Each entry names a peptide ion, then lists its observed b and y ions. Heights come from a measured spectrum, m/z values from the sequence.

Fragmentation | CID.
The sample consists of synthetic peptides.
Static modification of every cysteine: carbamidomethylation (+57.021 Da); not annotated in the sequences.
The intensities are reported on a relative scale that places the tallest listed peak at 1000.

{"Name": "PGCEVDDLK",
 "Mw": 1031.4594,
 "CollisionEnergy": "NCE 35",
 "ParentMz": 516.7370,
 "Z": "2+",
 "msms": {"147.113": [30, "y1"], "155.081": [30, "b2"], "260.197": [740, "y2"], "295.163": [10, "y5++"], "315.112": [420, "b3"], "359.685": [20, "y6++"], "375.224": [210, "y3"], "439.700": [110, "y7++"], "444.155": [170, "b4"], "468.211": [50, "y8++"], "490.251": [210, "y4"], "543.223": [140, "b5"], "589.319": [200, "y5"], "658.250": [300, "b6"], "718.362": [280, "y6"], "773.277": [1000, "b7"], "878.392": [170, "y7"], "886.361": [60, "b8"], "935.414": [220, "y8"]}}

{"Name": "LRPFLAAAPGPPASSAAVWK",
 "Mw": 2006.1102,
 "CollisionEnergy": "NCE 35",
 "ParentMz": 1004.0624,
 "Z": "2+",
 "msms": {"333.192": [150, "y2"], "432.261": [70, "y3"], "503.298": [50, "y4"], "507.274": [30, "y10++"], "514.314": [20, "b4"], "574.335": [40, "y5"], "584.311": [10, "y12++"], "627.398": [50, "b5"], "630.367": [20, "b13++"], "661.367": [40, "y6"], "673.883": [10, "b14++"], "698.435": [80, "b6"], "717.399": [60, "b15++"], "748.399": [50, "y7"], "752.917": [70, "b16++"], "769.472": [220, "b7"], "788.436": [150, "b17++"], "819.436": [20, "y8"], "820.943": [10, "y17++"], "837.970": [330, "b18++"], "840.509": [1000, "b8"], "916.489": [60, "y9"], "931.010": [310, "b19++"], "937.562": [40, "b9"], "947.520": [30, "y19++"], "994.583": [180, "b10"], "1013.541": [80, "y10"], "1070.563": [50, "y11"], "1091.636": [40, "b11"], "1167.616": [730, "y12"], "1238.653": [130, "y13"], "1259.726": [80, "b13"], "1309.690": [50, "y14"], "1346.758": [50, "b14"], "1380.727": [50, "y15"], "1433.790": [50, "b15"], "1493.811": [10, "y16"], "1504.827": [90, "b16"], "1575.864": [200, "b17"], "1674.933": [580, "b18"], "1737.932": [140, "y18"], "1861.012": [40, "b19"]}}

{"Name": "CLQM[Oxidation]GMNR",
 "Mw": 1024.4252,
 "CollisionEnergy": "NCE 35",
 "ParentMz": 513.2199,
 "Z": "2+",
 "msms": {"175.119": [70, "y1"], "274.122": [279, "b2"], "289.162": [233, "y2"], "376.663": [116, "y6++"], "402.181": [256, "b3"], "420.202": [93, "y3"], "433.205": [116, "y7++"], "477.224": [512, "y4"], "549.216": [163, "b4"], "606.237": [47, "b5"], "624.259": [535, "y5"], "737.278": [93, "b6"], "752.318": [1000, "y6"], "851.321": [93, "b7"], "865.402": [23, "y7"]}}

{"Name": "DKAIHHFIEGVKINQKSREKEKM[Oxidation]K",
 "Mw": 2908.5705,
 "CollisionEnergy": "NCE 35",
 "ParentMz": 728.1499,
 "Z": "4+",
 "msms": {"227.132": [15, "y5+++"], "244.129": [29, "b2"], "294.148": [44, "y2"], "315.166": [44, "b3"], "322.180": [29, "y7+++"], "404.715": [29, "y6++"], "422.243": [59, "y3"], "425.222": [44, "b7++"], "428.250": [74, "b4"], "459.254": [29, "b12+++"], "481.764": [59, "b8++"], "482.766": [29, "y7++"], "512.284": [29, "y12+++"], "526.282": [15, "y8++"], "546.285": [59, "b9++"], "551.286": [15, "y4"], "554.982": [44, "y13+++"], "565.309": [147, "b5"], "574.796": [44, "b10++"], "588.005": [29, "y14+++"], "590.329": [29, "y9++"], "607.012": [279, "y15+++"], "620.348": [29, "b16+++"], "624.330": [88, "b11++"], "649.358": [44, "b17+++"], "654.359": [44, "y10++"], "679.381": [294, "y5"], "688.378": [132, "b12++"], "701.392": [44, "b18+++"], "702.368": [118, "b6"], "711.380": [44, "y11++"], "736.744": [44, "y18+++"], "744.920": [59, "b13++"], "767.922": [191, "y12++"], "782.430": [412, "y19+++"], "787.105": [44, "b20+++"], "801.941": [59, "b14++"], "808.423": [44, "y6"], "828.116": [735, "y20+++"], "830.119": [118, "b21+++"], "831.970": [147, "y13++"], "849.437": [59, "b7"], "865.970": [309, "b15++"], "872.817": [279, "b22+++"], "881.504": [29, "y14++"], "889.490": [1000, "y22+++"], "910.015": [177, "y15++"], "921.829": [103, "b23+++"], "930.018": [29, "b16++"], "962.521": [29, "b8"], "974.536": [191, "y16++"], "1031.078": [206, "y17++"], "1091.563": [103, "b9"], "1104.612": [191, "y18++"], "1173.142": [118, "y19++"], "1247.653": [29, "b11"]}}

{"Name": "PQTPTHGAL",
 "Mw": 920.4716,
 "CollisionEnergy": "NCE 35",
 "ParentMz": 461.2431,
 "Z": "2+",
 "msms": {"226.119": [110, "b2"], "260.160": [10, "y3"], "327.166": [70, "b3"], "331.666": [50, "b6++"], "348.687": [20, "y7++"], "360.177": [100, "b7++"], "395.696": [210, "b8++"], "397.219": [50, "y4"], "412.717": [1000, "y8++"], "424.219": [70, "b4"], "525.267": [10, "b5"], "595.320": [90, "y6"], "662.326": [30, "b6"], "696.367": [220, "y7"], "790.384": [20, "b8"]}}

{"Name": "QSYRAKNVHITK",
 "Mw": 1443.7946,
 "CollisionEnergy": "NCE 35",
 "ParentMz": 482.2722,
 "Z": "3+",
 "msms": {"248.160": [222, "y2"], "356.211": [222, "y6++"], "361.245": [111, "y3"], "498.303": [111, "y4"], "533.828": [333, "y9++"], "542.786": [111, "b9++"], "597.372": [111, "y5"], "599.328": [333, "b10++"], "615.359": [333, "y10++"], "649.852": [889, "b11++"], "658.875": [1000, "y11++"], "711.415": [333, "y6"]}}

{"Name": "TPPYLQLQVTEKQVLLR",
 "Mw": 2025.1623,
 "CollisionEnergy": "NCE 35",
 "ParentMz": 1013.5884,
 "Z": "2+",
 "msms": {"401.287": [90, "y3"], "459.224": [30, "b4"], "500.355": [80, "y4"], "572.308": [110, "b5"], "607.367": [10, "y10++"], "628.414": [200, "y5"], "663.909": [10, "y11++"], "700.366": [150, "b6"], "727.938": [40, "y12++"], "756.509": [470, "y6"], "784.480": [150, "y13++"], "813.451": [220, "b7"], "866.012": [70, "y14++"], "869.991": [40, "b15++"], "885.552": [240, "y7"], "914.538": [1000, "y15++"], "926.533": [20, "b16++"], "941.509": [170, "b8"], "963.065": [850, "y16++"], "986.599": [750, "y8"], "1040.578": [180, "b9"], "1085.668": [550, "y9"], "1141.625": [40, "b10"], "1213.726": [670, "y10"], "1270.668": [140, "b11"], "1326.810": [590, "y11"], "1398.763": [90, "b12"], "1454.869": [440, "y12"], "1526.821": [30, "b13"], "1567.953": [150, "y13"], "1625.890": [110, "b14"], "1731.016": [110, "y14"], "1738.974": [30, "b15"], "1828.069": [240, "y15"], "1852.058": [70, "b16"]}}